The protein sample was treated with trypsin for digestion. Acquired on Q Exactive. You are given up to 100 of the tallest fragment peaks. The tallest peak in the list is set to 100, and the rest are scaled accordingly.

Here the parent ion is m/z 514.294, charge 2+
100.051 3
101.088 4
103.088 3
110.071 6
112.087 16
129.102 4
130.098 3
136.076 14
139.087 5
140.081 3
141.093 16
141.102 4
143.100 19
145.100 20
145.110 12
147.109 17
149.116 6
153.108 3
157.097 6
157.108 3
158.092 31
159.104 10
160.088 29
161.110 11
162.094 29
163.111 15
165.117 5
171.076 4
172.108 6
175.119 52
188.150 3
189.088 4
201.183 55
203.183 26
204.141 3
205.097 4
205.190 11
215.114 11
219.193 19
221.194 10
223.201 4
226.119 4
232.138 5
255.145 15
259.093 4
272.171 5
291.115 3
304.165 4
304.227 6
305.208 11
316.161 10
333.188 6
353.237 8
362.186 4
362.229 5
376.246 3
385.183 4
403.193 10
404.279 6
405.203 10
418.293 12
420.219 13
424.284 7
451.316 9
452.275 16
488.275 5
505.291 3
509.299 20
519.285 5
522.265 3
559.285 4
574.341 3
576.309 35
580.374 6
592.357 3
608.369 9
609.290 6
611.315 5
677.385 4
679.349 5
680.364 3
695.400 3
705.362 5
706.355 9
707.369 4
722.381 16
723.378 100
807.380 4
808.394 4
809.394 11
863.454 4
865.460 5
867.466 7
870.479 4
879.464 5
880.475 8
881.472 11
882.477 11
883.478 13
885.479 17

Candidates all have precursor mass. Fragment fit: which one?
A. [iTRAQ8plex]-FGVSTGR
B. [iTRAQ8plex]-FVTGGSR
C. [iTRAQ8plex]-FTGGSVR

A, peptide [iTRAQ8plex]-FGVSTGR.

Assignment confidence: 0.99
Peak annotations:
175.119  y1
232.138  y2
333.188  y3
420.219  y4
519.285  y5
576.309  y6
452.275  b1
509.299  b2
608.369  b3
695.400  b4
157.108  y1-H2O
158.092  y1-NH3
215.114  y2-NH3
316.161  y3-NH3
403.193  y4-NH3
559.285  y6-NH3
677.385  b4-H2O
424.284  a1
580.374  a3
505.291  precursor-H2O²⁺
112.087  Imm-R-NH3